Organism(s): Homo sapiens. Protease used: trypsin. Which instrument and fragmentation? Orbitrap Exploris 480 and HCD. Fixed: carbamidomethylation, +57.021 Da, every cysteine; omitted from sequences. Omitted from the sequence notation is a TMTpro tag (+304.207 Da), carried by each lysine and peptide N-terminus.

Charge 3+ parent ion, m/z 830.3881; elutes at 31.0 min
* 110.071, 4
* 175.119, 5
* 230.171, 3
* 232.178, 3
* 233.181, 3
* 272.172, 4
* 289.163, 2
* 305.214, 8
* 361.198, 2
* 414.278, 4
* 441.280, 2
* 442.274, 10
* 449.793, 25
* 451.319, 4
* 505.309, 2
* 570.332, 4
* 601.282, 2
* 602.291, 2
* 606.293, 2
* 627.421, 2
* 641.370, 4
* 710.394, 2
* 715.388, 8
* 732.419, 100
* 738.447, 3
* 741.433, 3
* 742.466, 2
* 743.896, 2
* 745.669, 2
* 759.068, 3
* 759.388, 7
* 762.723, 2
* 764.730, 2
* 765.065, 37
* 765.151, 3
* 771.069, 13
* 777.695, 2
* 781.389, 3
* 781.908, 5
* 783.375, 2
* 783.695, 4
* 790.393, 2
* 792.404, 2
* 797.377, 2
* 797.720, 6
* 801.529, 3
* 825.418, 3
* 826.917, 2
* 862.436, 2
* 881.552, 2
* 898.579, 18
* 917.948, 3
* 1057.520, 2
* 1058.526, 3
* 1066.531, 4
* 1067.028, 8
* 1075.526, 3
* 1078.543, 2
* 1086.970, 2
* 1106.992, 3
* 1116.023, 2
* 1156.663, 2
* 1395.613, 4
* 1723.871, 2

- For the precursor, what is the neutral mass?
  (m/z − 1.00728) × 3 = 2488.142 Da.

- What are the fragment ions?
  175.119 -> y1, 272.172 -> y2, 801.529 -> y4, 898.579 -> y5, 449.793 -> y5++, 1156.663 -> y7, 442.274 -> b1, 570.332 -> b2, 641.370 -> b3, 881.552 -> y5-NH3, 441.280 -> y5-NH3++, 505.309 -> y6-H2O++, 792.404 -> y11-H3PO4++, 710.394 -> b4-H3PO4, 825.418 -> b5-H3PO4, 414.278 -> a1, 797.720 -> precursor-H3PO4+++, 110.071 -> imm(H), 305.214 -> intact tag

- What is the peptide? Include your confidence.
  HQAS[Phospho]DS[Phospho]ENEEPPKPR
Confidence: 0.90

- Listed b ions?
  b1, b2 and b3.

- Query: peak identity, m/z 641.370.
  At m/z 641.370: b3, corresponding to the first 3 residues (HQA), charge 1+.

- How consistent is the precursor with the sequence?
  theoretical_mz=830.3833; error=+5.7 ppm.

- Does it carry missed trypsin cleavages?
  None.